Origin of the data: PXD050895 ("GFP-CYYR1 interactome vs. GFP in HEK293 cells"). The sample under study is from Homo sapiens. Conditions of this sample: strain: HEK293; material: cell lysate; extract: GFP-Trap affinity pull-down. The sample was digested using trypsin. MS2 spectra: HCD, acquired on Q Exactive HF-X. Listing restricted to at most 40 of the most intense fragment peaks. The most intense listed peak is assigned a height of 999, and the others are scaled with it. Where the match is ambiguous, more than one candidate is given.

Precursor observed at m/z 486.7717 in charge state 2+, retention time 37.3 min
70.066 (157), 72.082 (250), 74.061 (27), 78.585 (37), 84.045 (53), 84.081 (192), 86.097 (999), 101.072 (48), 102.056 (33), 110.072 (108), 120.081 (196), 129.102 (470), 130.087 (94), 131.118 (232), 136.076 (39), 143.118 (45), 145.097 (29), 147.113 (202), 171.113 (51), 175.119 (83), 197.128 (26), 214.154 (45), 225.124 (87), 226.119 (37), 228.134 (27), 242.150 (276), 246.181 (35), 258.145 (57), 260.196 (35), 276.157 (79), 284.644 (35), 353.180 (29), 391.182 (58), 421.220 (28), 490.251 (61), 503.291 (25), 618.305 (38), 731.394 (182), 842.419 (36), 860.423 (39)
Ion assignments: 72.082 imm. V, 84.045 imm. E-H2O, 84.081 imm. K-NH3, 86.097 imm. L/I, 101.072 imm. Q, 102.056 imm. E, 129.102 y1-H2O, 130.087 y1-NH3, 147.113 y1, 214.154 a2, 225.124 b2-NH3, 228.134 int. QV, 242.150 b2, 258.145 y2-H2O, 276.157 y2, 391.182 y3, 421.220 y7-H2O^2+, 490.251 y4, 618.305 y5, 731.394 y6, 842.419 y7-NH3
Ranked matches:
1. LQIQVDEK (secure, 99%)
Precursor mass error: +0.1 ppm | Backbone bonds with an ion: 6 of 7 | From protein: Iron-sulfur cluster assembly enzyme ISCU (ISCU, Q9H1K1) | Species: Homo sapiens | Neutral mass: 971.529 Da | Order not shown by the fragments: L1-Q2